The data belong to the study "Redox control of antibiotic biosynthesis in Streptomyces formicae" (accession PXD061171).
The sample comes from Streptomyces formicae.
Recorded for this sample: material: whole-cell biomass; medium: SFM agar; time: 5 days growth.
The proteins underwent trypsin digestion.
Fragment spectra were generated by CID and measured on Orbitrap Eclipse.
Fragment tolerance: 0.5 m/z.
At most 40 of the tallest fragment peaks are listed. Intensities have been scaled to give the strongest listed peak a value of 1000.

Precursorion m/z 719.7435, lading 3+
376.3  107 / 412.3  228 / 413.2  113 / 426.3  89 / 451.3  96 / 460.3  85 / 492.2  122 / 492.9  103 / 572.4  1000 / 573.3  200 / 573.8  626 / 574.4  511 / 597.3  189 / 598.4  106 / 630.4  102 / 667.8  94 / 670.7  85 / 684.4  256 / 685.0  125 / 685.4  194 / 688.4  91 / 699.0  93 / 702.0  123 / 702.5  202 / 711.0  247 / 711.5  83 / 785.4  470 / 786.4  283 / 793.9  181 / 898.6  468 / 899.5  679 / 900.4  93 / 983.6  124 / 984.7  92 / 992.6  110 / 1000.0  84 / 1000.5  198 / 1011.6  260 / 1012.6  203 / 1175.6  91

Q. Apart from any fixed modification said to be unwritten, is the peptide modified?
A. Yes, a TMTpro tag on the N-terminus.

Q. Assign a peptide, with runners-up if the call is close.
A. {"(tmtpro)-APVPSLNYLLTSHVWR": "99%"}

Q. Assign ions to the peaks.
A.
- b1, 376.3
- y3, 460.3
- b3, 572.4
- b3 13C, 573.3
- b8^2, 573.8
- y4, 597.3
- b9^2, 630.4
- y5, 684.4
- y6, 785.4
- y6 13C, 786.4
- y13^2, 793.9
- y7, 898.6
- b7, 983.6
- b7 13C, 984.7
- y8, 1011.6
- y8 13C, 1012.6